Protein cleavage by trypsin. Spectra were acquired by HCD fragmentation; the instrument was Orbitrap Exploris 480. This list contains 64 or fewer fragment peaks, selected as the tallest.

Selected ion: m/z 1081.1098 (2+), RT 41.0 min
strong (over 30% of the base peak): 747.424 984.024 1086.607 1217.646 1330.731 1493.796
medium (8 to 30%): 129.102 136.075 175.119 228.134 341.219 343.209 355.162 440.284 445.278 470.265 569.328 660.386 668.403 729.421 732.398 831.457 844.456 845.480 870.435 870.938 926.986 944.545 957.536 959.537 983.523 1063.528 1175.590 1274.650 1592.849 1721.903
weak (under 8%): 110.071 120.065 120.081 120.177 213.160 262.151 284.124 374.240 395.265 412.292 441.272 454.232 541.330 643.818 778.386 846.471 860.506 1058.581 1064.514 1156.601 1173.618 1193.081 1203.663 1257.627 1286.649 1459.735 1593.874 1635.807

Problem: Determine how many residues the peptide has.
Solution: 20 amino acid residues.

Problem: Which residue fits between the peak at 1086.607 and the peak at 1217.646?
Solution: The residue mass of methionine (M) is 131.040, which matches the gap of 131.039.

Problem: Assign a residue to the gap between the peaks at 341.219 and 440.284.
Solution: Gap 99.065: valine (V), residue mass 99.068.

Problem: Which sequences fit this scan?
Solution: GAVLVEVYIMPEIPGHLPAR
How sure: 90%
Lower-ranked matches: -

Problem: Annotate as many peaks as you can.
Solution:
- 175.119: y1
- 343.209: y3
- 747.424: y7
- 860.506: y8
- 1086.607: y10
- 1217.646: y11
- 1330.731: y12
- 1493.796: y13
- 1592.849: y14
- 1721.903: y15
- 228.134: b3
- 341.219: b4
- 440.284: b5
- 569.328: b6
- 668.403: b7
- 831.457: b8
- 944.545: b9
- 844.456: b16-H2O^2
- 412.292: a5
- 541.330: a6
- 213.160: int VL
- 441.272: int VLVE
- 110.071: H immonium
- 136.075: Y immonium